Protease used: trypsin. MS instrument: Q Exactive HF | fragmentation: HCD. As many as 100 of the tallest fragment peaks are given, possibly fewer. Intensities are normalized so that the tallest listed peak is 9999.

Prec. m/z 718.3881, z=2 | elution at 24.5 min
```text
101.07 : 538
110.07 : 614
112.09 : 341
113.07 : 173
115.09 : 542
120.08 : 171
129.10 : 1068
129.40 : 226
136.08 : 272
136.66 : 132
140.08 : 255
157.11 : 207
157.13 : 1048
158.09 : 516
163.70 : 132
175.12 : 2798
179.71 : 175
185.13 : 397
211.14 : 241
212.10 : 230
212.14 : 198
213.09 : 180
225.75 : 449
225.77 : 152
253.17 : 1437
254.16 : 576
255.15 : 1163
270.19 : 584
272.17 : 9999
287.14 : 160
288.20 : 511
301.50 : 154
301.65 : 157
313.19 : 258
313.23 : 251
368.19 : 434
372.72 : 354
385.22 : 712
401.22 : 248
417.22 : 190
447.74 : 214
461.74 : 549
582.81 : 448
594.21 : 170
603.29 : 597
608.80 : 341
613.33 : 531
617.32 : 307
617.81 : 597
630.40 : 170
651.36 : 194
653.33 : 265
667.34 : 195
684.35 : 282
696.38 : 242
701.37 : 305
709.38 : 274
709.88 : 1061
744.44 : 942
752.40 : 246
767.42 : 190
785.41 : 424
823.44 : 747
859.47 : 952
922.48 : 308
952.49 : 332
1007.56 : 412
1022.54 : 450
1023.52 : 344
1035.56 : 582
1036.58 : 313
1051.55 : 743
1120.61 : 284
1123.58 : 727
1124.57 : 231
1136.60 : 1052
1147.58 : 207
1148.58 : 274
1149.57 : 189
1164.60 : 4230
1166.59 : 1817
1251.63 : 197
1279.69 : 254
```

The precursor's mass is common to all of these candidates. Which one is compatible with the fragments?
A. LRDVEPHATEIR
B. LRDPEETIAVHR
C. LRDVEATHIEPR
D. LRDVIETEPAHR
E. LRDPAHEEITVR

Option C, LRDVEATHIEPR.

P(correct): 99%
Fragment matches:
y1	175.12
y2	272.17
y3	401.22
y5	651.36
y6	752.40
y7	823.44
y8	952.49
y9	1051.55
y10	1166.59
b2	270.19
b3	385.22
b5	613.33
b7	785.41
b8	922.48
b8++	461.74
b9	1035.56
b10	1164.60
b10++	582.81
y1-H2O	157.11
y1-NH3	158.09
y2-H2O	254.16
y2-NH3	255.15
y10-H2O	1148.58
y10-NH3	1149.57
y11-NH3++	653.33
b2-NH3	253.17
b3-NH3	368.19
b6-NH3	667.34
b10-NH3	1147.58
a9	1007.56
a10	1136.60
precursor-H2O++	709.38
precursor-NH3++	709.88
H immonium	110.07
R-NH3 immonium	112.09